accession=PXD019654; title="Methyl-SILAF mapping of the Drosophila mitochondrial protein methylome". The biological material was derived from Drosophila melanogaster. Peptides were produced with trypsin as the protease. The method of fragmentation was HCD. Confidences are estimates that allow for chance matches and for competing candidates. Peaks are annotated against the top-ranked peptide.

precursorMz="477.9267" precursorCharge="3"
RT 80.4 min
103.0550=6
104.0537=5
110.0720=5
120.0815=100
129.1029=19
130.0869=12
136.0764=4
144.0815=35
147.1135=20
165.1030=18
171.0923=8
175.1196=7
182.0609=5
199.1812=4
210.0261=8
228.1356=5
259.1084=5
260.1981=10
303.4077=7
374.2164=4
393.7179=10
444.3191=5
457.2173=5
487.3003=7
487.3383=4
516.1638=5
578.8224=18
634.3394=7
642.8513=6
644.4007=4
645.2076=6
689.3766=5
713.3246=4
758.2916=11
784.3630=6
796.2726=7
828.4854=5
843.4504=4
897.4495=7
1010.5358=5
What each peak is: 147.11: y1 +K; 260.20: y2 +L; 444.32: y4 +AL; 644.40: y6 +AE; 828.49: y8 +PS; 578.82: y11++ +GRD; 642.85: y12++ +Q; 129.10: y1-H2O; 130.09: y1-NH3; 634.34: y12-NH3++; 259.11: b2-NH3; 457.22: int QGRD; 120.08: immonium F
Putative peptide: FQGRDPSAEALLK
Certainty: 99%
Chemical formula: C63H102N18O20; Calculated monoisotopic mass: 1430.7518 Da; Bonds covered: 7 of 12; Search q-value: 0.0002; From protein: LD37516p (Dmel\CG11771, Q9VC06); Protein positions: 704-716; Residues whose order the peaks leave open: G3-D5, P6-S7, A8-E9, A10-L11